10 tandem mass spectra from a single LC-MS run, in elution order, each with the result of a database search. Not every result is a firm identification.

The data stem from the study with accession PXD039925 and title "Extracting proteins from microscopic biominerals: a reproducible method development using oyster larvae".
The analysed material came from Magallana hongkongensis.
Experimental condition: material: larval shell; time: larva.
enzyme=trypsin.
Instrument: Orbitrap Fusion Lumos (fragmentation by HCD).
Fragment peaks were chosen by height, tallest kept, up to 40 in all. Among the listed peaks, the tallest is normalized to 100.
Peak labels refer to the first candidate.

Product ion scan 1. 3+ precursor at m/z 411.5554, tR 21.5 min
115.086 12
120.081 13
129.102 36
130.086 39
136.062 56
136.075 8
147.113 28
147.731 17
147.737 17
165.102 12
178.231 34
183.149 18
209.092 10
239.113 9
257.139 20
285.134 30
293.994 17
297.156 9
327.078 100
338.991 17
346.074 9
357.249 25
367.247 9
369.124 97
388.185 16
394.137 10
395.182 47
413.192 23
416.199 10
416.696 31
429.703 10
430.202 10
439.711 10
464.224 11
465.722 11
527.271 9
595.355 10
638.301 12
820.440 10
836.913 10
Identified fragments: 120.081 = immonium F | 129.102 = y1-H2O | 130.086 = y1-NH3 | 147.113 = y1 | 257.139 = a2 | 285.134 = b2 | 357.249 = y3 | 388.185 = b6^2+ | 395.182 = b3-H2O | 413.192 = b3 | 429.703 = b7-H2O^2+ | 430.202 = b7-H2O^2+ iso1 | 464.224 = int PQHT | 595.355 = y5 | 638.301 = b5
Call: HFQPQHTPIK
Posterior probability: 95%
Modifications: none
Elemental formula: C57H85N17O14
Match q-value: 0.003
Observed mass: 1231.644 Da

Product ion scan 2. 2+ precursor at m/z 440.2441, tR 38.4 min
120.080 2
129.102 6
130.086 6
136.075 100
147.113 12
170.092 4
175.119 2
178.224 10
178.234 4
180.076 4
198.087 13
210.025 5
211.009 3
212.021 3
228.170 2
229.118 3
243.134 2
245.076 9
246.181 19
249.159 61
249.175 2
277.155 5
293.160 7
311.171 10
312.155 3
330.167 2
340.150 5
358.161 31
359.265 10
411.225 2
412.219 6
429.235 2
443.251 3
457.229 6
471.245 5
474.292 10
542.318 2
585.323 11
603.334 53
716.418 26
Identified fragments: 129.102 = y1-H2O | 130.086 = y1-NH3 | 136.075 = immonium Y | 147.113 = y1 | 228.170 = y2-H2O | 229.118 = int DL | 243.134 = int IE | 245.076 = int ED | 246.181 = y2 | 249.159 = a2 | 277.155 = b2 | 340.150 = int IED-H2O | 358.161 = int IED | 359.265 = y3 | 457.229 = int EDLV | 471.245 = int IEDL | 474.292 = y4 | 585.323 = y5-H2O | 603.334 = y5 | 716.418 = y6
Call: YIEDLVK
Posterior probability: 98%
Modifications: none
Elemental formula: C41H66N8O13
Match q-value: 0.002
Observed mass: 878.474 Da

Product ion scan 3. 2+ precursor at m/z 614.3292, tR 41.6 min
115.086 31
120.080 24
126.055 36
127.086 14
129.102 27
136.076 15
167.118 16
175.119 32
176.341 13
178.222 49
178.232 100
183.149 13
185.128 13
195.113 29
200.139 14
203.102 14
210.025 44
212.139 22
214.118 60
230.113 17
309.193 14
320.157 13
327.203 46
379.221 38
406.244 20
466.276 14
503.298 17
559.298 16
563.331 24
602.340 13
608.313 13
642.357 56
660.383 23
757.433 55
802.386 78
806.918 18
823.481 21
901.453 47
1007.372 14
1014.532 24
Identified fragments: 175.119 = y1 | 214.118 = b2 | 309.193 = b3-H2O | 327.203 = b3 | 642.357 = y5 | 802.386 = y6 | 901.453 = y7 | 1014.532 = y8
Call: VNLVC[Carbamidomethyl]PEIQR
Posterior probability: 90%
Modifications: carbamidomethylation on C5
Elemental formula: C52H90N16O16S
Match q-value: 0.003
Observed mass: 1226.644 Da

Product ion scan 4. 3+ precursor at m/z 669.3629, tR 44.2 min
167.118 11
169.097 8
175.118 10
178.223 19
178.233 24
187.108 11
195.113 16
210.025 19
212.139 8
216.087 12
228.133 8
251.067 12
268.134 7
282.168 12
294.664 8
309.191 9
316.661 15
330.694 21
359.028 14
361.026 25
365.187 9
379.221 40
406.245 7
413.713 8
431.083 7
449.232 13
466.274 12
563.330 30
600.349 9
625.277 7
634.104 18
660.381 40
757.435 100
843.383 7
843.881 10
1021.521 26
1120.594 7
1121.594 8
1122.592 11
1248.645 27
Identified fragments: nothing assigned
Call: no peptide assigned
Observed mass: 2005.067 Da

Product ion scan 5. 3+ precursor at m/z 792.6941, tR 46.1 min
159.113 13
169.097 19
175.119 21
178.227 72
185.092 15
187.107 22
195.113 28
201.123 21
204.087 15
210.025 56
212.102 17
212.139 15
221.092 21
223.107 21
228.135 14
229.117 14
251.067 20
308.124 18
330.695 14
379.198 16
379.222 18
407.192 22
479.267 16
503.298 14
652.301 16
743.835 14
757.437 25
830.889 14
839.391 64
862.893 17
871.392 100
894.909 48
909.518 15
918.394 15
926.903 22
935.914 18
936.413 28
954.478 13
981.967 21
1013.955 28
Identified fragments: 159.113 = a2 | 169.097 = b2-H2O | 187.107 = b2 | 308.124 = int SYG | 379.198 = a4 | 407.192 = b4 | 839.391 = y14-CH4SO^2+ | 871.392 = y14^2+ | 909.518 = y7 | 935.914 = y15^2+ | 936.413 = y15^2+ iso1 | 1013.955 = y17^2+
Call: VSYGVEPDM[Oxidation]DNDEFKQM[Oxidation]IVK
Posterior probability: 90%
Modifications: oxidation on M9 and oxidation on M17
Elemental formula: C102H158N24O37S2
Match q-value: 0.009
Observed mass: 2375.060 Da

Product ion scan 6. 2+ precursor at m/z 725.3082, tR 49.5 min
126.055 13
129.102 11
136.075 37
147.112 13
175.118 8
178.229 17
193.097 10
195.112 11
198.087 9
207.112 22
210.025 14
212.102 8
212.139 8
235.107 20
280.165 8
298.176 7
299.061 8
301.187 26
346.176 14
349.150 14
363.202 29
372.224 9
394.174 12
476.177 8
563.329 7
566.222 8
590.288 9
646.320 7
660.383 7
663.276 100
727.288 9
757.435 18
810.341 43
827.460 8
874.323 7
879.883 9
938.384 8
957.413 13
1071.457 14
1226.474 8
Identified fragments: 129.102 = y1-H2O | 136.075 = immonium Y | 147.112 = y1 | 198.087 = b3-H2O | 394.174 = y3 | 476.177 = b5-NH3 | 566.222 = y5 | 663.276 = y6 | 810.341 = y7 | 957.413 = y8 | 1071.457 = y9
Call: GTGYNFFPGDC[Carbamidomethyl]SK
Posterior probability: 99%
Modifications: carbamidomethylation on C11
Elemental formula: C64H88N16O21S
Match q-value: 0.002
Observed mass: 1448.602 Da

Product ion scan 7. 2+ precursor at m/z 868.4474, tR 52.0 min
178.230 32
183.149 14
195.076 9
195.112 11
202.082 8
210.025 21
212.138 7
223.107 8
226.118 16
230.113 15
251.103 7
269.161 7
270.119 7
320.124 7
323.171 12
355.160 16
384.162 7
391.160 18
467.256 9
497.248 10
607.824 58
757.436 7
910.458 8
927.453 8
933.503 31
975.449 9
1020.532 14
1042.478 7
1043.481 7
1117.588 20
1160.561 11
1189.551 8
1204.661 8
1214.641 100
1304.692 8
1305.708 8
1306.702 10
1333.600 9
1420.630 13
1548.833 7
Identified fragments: 467.256 = y8^2+ | 607.824 = y11^2+ | 933.503 = y8 | 1020.532 = y9 | 1117.588 = y10 | 1214.641 = y11
Call: ISYSAPPSPPLSQYTK
Posterior probability: 90%
Modifications: none
Elemental formula: C80H122N18O25
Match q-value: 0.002
Observed mass: 1734.880 Da

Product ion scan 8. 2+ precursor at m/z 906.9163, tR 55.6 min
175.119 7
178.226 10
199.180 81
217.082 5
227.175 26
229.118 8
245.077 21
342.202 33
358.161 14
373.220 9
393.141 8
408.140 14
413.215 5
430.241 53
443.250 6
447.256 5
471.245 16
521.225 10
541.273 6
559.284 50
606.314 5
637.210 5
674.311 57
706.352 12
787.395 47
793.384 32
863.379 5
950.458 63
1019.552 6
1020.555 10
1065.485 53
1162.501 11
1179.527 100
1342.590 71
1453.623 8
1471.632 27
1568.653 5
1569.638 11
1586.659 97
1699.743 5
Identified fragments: 175.119 = y1 | 199.180 = a2 | 217.082 = int DE-CO | 227.175 = b2 | 229.118 = int ID | 245.077 = int DE | 342.202 = b3 | 358.161 = int IDE | 373.220 = y3 | 393.141 = int YND | 408.140 = int DEY | 413.215 = y4-NH3 | 430.241 = y4 | 443.250 = a4 | 471.245 = b4 | 521.225 = int IDEY | 541.273 = y5-H2O | 559.284 = y5 | 674.311 = y6 | 787.395 = y7 | 863.379 = b7 | 950.458 = y8 | 1065.485 = y9 | 1162.501 = y10-NH3 | 1179.527 = y10 | 1342.590 = y11 | 1453.623 = y12-H2O | 1471.632 = y12 | 1568.653 = y13-H2O | 1569.638 = y13-NH3 | 1586.659 = y13 | 1699.743 = y14
Call: IIDEYNDYIDEGPTR
Posterior probability: 99%
Modifications: none
Elemental formula: C79H117N19O30
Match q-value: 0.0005
Observed mass: 1811.818 Da

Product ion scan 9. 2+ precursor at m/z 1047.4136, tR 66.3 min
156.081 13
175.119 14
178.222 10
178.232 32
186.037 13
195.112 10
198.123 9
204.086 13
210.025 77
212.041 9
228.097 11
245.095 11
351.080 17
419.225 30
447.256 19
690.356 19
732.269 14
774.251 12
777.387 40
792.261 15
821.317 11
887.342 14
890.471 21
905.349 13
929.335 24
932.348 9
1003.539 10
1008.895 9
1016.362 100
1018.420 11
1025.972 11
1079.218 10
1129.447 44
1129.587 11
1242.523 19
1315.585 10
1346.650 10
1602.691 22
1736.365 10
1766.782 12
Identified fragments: nothing assigned
Call: unidentified
Observed mass: 2092.813 Da

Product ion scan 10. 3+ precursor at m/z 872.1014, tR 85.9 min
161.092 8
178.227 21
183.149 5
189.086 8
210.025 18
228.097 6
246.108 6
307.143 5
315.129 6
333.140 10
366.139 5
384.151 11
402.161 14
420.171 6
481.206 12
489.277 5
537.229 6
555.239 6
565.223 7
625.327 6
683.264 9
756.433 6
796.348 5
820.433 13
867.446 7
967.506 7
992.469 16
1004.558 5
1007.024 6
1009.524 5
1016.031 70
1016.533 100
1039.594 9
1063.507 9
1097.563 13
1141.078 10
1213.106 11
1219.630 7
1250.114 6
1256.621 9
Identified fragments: nothing assigned
Call: unidentified
Observed mass: 2613.282 Da